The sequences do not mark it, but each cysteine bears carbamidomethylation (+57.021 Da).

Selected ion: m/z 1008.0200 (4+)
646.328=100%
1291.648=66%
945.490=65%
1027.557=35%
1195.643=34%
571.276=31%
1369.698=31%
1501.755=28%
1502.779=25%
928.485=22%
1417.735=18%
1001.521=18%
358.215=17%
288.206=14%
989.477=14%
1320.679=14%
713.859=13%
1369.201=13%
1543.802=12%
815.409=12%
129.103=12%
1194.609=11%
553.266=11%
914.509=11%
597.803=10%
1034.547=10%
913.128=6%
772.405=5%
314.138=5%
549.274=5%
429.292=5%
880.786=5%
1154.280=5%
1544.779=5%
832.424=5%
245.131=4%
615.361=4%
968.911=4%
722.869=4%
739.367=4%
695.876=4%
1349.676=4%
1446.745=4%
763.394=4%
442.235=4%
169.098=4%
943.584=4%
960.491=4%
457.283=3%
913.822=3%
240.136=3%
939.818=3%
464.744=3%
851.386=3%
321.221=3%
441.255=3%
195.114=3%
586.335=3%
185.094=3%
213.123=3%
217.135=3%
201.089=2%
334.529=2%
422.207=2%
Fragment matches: 646.328 (y(12)^2) | 1291.648 (y(12)) | 945.490 (y(29)^3) | 1027.557 (b(9)) | 1195.643 (b(11)) | 571.276 (b(5)) | 1369.698 (b(28)^2) | 1501.755 (y(31)^2) | 928.485 (b(8)) | 1417.735 (y(29)^2) | 1001.521 (y(31)^3) | 358.215 (int(PFL)) | 288.206 (y(2)) | 1320.679 (y(27)^2) | 1369.201 (y(28)^2) | 815.409 (b(7)) | 1194.609 (y(11)) | 553.266 (b(5)-18) | 597.803 (y(11)^2) | 1034.547 (y(32)^3) | 913.128 (y(28)^3) | 314.138 (b(3)) | 549.274 (y(10)^2) | 880.786 (y(27)^3) | 832.424 (y(8)) | 245.131 (int(PF)) | 695.876 (y(13)^2) | 442.235 (b(4)) | 169.098 (int(PA)) | 960.491 (y(9)) | 457.283 (int(PFLV)) | 464.744 (b(8)^2) | 195.114 (int(PP)) | 185.094 (b(2)) | 217.135 (int(PF-28)) | 201.089 (int(AE))
Assignment: [+42.0106]-AAEKEPFLVPAPPPPLKDESGGGGGPTVPPHQEAASGELR (90%)
Modified residues: acetylation on the N-terminus
Formula: C179H278N48O58
Cleavages seen: 17 of 39
Organism: Homo sapiens

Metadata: The specimen is from Homo sapiens. Fragmented using HCD.